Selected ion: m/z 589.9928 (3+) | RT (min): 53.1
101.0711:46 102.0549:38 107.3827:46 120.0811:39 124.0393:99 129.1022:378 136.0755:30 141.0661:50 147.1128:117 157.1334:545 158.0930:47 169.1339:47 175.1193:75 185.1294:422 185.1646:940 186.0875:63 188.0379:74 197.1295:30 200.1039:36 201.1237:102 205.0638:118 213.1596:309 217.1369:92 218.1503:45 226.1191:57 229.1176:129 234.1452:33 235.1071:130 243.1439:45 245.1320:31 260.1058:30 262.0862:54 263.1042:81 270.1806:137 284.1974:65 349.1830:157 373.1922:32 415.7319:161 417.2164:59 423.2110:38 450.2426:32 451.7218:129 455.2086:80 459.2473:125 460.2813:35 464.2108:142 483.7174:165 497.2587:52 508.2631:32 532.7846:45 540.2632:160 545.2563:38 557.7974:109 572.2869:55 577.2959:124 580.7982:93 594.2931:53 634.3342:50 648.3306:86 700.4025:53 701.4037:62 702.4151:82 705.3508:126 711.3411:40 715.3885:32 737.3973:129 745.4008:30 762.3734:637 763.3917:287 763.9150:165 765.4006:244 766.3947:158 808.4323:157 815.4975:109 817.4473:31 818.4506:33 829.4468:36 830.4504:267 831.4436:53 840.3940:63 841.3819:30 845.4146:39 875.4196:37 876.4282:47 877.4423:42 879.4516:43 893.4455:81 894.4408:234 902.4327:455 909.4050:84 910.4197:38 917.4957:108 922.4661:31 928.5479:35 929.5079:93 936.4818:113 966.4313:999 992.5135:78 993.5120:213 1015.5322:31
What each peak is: 102.0549 [E immonium], 129.1022 [y1-H2O], 147.1128 [y1], 201.1237 [y2-NH3], 218.1503 [y2], 226.1191 [b2-NH3], 243.1439 [b2], 460.2813 [y4], 702.4151 [y6], 711.3411 [b7], 815.4975 [y7], 840.3940 [b8]
Match: KNPEGANEIINKLEAK [probable]
Modified residues: none; Monoisotopic mass: 1766.9527 Da; Share of listed intensity explained: 9%; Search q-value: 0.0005
Likely also present: VIGM(+15.99)GGALDSSR (2+, m/z 589.79): 175.1193 [y1], 213.1596 [b2], 270.1806 [b3], 349.1830 [y3], 417.2164 [b4], 464.2108 [y4], 577.2959 [y5], 648.3306 [y6], 705.3508 [y7], 762.3734 [y8], 909.4050 [y9], 966.4313 [y10]

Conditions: The protein sample was treated with trypsin for digestion. The spectra come from Orbitrap Exploris 480, and fragmentation was by HCD.